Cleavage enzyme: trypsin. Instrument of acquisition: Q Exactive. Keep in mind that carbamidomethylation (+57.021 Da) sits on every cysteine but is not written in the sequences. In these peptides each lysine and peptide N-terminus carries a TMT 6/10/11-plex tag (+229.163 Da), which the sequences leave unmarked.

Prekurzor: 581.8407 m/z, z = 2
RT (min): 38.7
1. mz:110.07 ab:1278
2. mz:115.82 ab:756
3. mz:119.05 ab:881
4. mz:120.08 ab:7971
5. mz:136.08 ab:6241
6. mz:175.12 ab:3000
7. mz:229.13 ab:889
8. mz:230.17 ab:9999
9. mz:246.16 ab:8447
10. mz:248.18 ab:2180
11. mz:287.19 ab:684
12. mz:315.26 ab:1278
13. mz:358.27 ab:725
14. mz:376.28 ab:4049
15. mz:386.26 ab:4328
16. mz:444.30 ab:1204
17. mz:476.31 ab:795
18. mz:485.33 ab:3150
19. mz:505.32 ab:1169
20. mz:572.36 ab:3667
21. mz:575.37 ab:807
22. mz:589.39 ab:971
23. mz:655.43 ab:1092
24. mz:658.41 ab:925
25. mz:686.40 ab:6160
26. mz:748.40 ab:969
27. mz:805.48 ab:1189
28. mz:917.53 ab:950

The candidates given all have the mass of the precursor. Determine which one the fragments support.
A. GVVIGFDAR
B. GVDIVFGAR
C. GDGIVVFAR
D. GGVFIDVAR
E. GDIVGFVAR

Best fit: A
Matched b and y ion counts: 7 for A, 5 for B, 4 for C, 4 for D and 4 for E.

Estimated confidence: firm
Peak labels: 120.08 -> F immonium | 175.12 -> y_1 | 229.13 -> y_2-NH3 | 230.17 -> tag ion | 246.16 -> y_2 | 287.19 -> b_1 | 358.27 -> a_2 | 386.26 -> b_2 | 485.33 -> b_3 | 655.43 -> b_5 | 917.53 -> b_7